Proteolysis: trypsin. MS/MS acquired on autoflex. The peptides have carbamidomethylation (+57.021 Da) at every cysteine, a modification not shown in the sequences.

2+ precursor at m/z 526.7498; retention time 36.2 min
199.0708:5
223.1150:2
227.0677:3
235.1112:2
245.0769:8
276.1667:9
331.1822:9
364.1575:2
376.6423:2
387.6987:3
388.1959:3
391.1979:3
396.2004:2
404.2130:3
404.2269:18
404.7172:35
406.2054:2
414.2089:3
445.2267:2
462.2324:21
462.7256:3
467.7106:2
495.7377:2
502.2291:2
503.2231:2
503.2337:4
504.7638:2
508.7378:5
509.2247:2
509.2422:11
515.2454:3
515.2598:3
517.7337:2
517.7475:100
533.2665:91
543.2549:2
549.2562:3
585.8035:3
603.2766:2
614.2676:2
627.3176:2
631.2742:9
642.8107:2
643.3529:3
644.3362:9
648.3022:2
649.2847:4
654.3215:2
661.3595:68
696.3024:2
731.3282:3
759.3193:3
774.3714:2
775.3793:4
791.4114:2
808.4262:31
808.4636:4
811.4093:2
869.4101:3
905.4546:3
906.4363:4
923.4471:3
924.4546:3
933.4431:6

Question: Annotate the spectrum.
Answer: 227.0677 = b2-H2O, 245.0769 = b2, 276.1667 = y2, 331.1822 = y5++, 391.1979 = int DFK, 396.2004 = y6-NH3++, 404.2269 = y3, 404.7172 = y6++, 462.2324 = y7++, 502.2291 = b4-H2O, 515.2598 = y4-H2O, 517.7475 = parent-H2O++, 533.2665 = y4, 631.2742 = b5-H2O, 643.3529 = y5-H2O, 644.3362 = y5-NH3, 649.2847 = b5, 661.3595 = y5, 759.3193 = b6-H2O, 791.4114 = y6-NH3, 808.4262 = y6, 905.4546 = y7-H2O, 906.4363 = y7-NH3, 923.4471 = y7

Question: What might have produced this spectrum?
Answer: EDFKEQTR (0.99)

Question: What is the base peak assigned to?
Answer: The ion parent-H2O++ gives the peak at m/z 517.7475; it corresponds to the whole peptide after loss of water.

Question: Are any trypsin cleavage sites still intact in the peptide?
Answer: The chain stayed uncut after K4, which makes 1.